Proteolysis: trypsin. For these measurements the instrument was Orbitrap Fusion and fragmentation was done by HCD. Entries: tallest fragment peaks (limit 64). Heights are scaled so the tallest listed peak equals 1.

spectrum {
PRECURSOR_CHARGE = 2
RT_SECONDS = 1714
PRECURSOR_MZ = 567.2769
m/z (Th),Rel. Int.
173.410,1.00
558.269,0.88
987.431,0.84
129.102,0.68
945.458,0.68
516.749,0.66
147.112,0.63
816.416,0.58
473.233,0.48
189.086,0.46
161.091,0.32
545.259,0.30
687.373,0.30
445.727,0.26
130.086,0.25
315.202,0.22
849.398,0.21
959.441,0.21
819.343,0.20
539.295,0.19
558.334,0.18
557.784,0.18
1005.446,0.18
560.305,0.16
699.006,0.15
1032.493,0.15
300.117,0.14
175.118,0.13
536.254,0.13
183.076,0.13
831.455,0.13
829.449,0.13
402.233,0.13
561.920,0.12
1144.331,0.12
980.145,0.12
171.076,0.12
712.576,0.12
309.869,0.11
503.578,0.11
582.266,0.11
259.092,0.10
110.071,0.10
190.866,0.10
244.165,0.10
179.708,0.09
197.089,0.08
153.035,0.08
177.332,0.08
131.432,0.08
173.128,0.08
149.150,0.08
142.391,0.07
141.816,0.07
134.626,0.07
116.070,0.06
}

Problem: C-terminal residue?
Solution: Lysine (K).

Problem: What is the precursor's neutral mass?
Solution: 1132.539 Da. Working: subtract the proton mass 1.00728 from the m/z, then multiply by 2.

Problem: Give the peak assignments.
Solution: 147.112 -> y1 +K; 315.202 -> y3 +PA; 402.233 -> y4 +S; 558.334 -> y5 +R; 687.373 -> y6 +E; 816.416 -> y7 +E; 945.458 -> y8 +E; 473.233 -> y8^2; 1032.493 -> y9 +S; 516.749 -> y9^2; 189.086 -> b2 +TS; 819.343 -> b7; 987.431 -> b9 +PA; 129.102 -> y1-H2O; 130.086 -> y1-NH3; 171.076 -> b2-H2O; 300.117 -> b3-H2O; 161.091 -> a2; 959.441 -> a9; 558.269 -> precursor-H2O^2; 259.092 -> int(EE)

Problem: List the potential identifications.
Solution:
#1 TSEEERSPAK, probability 0.99